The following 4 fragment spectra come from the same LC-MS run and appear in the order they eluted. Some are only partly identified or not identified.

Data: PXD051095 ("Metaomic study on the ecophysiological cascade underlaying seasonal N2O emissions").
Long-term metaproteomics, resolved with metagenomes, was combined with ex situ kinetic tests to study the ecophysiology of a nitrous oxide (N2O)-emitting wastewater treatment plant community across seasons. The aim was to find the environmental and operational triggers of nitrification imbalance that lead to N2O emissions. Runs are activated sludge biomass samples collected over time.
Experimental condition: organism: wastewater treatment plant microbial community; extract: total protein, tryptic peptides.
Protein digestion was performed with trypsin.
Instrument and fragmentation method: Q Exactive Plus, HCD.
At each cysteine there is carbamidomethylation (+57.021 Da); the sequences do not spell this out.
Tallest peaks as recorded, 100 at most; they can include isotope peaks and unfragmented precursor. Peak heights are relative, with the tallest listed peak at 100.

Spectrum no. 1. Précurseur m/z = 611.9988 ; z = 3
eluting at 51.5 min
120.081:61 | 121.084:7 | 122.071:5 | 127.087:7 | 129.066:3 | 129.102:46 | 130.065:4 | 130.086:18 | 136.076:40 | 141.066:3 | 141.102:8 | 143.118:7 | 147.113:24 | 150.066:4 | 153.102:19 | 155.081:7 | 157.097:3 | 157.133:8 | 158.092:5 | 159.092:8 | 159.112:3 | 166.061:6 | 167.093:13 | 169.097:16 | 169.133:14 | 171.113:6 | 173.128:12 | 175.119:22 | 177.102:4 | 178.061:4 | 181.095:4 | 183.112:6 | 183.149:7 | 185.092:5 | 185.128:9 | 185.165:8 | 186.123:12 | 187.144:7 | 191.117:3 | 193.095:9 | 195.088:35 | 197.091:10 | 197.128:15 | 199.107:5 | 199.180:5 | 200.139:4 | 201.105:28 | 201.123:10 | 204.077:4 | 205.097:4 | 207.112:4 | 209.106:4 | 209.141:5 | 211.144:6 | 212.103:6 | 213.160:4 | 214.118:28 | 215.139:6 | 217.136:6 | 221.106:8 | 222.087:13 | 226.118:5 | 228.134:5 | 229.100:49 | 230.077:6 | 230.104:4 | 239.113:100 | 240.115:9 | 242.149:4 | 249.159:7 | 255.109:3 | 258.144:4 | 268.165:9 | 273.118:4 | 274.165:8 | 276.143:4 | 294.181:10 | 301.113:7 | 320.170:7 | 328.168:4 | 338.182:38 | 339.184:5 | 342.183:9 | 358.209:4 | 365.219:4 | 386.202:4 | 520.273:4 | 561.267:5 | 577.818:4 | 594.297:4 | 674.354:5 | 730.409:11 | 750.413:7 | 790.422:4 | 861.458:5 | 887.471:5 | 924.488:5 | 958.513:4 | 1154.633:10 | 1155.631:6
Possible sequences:
1. VNVN[+0.9840]GGAIALGHPLGASGTK [toss-up]
Fragment ions: y1-H2O+ (129.102), y1-NH3+ (130.086), y1+ (147.113), a2+ (186.123), b2-NH3+ (197.091), b2+ (214.118), y6+ (520.273), y8+ (730.409), y10+ (924.488)

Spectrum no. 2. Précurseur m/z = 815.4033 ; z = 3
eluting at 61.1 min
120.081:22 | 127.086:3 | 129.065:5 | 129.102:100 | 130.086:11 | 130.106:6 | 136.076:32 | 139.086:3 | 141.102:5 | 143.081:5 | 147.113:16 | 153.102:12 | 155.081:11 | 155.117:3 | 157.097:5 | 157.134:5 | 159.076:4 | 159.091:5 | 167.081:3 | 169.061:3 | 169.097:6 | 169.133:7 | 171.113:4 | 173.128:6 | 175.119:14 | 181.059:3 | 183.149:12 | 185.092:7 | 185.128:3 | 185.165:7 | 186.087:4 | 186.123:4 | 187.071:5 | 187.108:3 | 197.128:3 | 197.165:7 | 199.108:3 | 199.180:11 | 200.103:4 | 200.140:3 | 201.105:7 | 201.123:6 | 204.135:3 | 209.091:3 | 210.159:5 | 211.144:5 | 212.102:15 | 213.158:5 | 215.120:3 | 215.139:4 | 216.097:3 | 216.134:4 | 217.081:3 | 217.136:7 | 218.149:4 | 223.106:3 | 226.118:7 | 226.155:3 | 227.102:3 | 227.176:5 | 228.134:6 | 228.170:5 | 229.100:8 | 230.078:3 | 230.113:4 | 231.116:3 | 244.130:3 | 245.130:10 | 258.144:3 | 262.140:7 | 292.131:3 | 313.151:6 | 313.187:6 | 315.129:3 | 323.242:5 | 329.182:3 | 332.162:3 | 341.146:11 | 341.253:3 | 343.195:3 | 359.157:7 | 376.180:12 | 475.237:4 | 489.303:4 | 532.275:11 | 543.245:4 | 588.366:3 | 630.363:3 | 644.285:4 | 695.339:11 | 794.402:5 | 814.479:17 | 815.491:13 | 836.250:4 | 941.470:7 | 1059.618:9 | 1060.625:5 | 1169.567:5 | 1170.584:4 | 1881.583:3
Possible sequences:
1. KVIMSAPSKDDTPMFVYGVNDK picked at isotope +2 [near certain]
Share of listed intensity explained: 43%
Fragment ions: immonium F (120.081), y1-H2O+ (129.102), y1-NH3+ (130.086), y1-H2O+ isotope (130.106), immonium Y (136.076), y1+ (147.113), b2-H2O+ (210.159), b2-NH3+ (211.144), b4-NH3++ (228.134), b2+ (228.170), y2-H2O+ (244.130), y2+ (262.140), int PSK (313.187), b3-H2O+ (323.242), int IMS (332.162), b3+ (341.253), y3-NH3+ (359.157), y3+ (376.180), int PMFV (475.237), y5+ (532.275), b6+ (630.363), int PSKDDT (644.285), y6+ (695.339), y7+ (794.402), y8+ (941.470), y10+ (1169.567)

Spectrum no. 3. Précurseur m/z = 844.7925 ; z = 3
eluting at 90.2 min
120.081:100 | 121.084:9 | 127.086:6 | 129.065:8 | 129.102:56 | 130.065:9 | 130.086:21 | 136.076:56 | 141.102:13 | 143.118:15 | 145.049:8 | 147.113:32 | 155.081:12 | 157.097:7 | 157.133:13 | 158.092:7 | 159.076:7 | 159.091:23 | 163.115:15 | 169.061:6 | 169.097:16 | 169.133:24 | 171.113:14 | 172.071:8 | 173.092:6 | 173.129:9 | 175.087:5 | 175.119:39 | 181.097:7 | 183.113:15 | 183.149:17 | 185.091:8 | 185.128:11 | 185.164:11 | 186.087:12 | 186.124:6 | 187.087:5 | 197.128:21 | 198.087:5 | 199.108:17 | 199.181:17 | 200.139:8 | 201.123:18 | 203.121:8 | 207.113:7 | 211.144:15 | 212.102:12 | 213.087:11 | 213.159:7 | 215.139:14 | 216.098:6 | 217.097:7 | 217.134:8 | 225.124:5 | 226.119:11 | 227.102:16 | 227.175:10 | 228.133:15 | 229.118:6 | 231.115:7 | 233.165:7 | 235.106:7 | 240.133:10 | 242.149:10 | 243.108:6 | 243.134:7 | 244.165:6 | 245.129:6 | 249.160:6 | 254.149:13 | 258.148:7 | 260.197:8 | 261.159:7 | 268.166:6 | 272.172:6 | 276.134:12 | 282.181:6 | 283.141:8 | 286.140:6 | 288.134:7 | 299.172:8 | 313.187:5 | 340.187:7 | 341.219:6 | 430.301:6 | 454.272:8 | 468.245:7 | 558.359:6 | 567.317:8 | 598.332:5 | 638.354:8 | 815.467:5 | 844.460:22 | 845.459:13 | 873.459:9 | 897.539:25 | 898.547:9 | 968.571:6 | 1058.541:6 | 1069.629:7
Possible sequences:
1. RTPVGSFQGQFSAVTAPELGAVAIK picked at isotope +1 [very likely]
Share of listed intensity explained: 35%
Fragment ions: immonium F (120.081), immonium F isotope (121.084), y1-H2O+ (129.102), y1-NH3+ (130.086), y1+ (147.113), int GAV (228.133), int LGA (242.149), int PVG (254.149), y2+ (260.197), int GAVA (299.172), int PEL (340.187), int LGAV (341.219), y4+ (430.301), b4+ (454.272), int PELGA (468.245), y6+ (558.359), int PELGAV (567.317), b6+ (598.332), precursor+++ (844.460), a8+ (845.459), b8+ (873.459), y9+ (897.539), y9+ isotope (898.547), y10+ (968.571), b10+ (1058.541), y11+ (1069.629)

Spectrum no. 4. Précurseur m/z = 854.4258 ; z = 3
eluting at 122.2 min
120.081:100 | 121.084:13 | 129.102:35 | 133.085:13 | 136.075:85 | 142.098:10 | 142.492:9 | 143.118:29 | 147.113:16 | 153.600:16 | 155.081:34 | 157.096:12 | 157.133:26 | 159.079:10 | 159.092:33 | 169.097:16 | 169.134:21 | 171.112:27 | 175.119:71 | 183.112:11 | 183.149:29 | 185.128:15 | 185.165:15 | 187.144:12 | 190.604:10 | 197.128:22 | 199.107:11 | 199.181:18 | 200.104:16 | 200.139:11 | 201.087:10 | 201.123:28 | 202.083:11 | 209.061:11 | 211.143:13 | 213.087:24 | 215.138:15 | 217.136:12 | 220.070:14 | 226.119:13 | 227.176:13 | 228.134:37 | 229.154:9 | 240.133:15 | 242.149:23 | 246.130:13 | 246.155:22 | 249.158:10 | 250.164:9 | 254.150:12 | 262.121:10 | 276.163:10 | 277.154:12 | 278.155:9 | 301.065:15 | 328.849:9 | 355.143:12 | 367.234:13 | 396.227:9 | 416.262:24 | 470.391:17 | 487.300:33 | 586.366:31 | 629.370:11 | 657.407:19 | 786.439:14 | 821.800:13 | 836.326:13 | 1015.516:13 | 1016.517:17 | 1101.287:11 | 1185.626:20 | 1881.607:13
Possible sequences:
1. ASMPGMMDTILNLGLNDEAVAGLAR picked at isotope +1 [very likely]
Share of listed intensity explained: 20%
Fragment ions: b2+ (159.079), y1+ (175.119), y2+ (246.155), a3+ (262.121), y4+ (416.262), y5+ (487.300), y6+ (586.366), y7+ (657.407), y8+ (786.439), y10+ (1015.516), y10+ isotope (1016.517), y12+ (1185.626)